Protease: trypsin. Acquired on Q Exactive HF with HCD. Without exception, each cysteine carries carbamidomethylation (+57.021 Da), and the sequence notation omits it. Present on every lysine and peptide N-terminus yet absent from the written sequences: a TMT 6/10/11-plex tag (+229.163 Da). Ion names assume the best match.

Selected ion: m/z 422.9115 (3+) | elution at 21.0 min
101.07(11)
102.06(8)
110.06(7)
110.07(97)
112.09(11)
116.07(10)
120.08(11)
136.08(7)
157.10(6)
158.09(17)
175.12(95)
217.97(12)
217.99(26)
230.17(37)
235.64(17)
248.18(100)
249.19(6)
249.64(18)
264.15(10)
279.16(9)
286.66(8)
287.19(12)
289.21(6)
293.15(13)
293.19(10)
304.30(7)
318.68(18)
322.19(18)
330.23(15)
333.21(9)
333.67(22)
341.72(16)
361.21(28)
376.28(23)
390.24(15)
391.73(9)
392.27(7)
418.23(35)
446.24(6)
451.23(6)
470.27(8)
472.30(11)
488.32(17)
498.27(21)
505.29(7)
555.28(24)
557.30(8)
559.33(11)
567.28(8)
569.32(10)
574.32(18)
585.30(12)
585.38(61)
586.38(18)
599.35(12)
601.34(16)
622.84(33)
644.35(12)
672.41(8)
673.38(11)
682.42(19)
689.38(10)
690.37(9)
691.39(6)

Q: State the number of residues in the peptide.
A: 9 residues.

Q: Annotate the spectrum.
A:
mz,ion
175.12,y1 +R
488.32,y4 +TIV
293.19,y5²⁺ +P
682.42,y6 +P
341.72,y6²⁺
361.21,b1 +M
498.27,b2 +H
249.64,b2²⁺
585.30,b3 +S
293.15,b3²⁺
158.09,y1-NH3
567.28,b3-H2O
333.21,a1
470.27,a2
557.30,a3
110.07,imm H
112.09,imm R-NH3
230.17,cleaved tag

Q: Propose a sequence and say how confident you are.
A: MHSPPTIVR (99%)

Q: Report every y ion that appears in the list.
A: y1, y4, y5 and y6.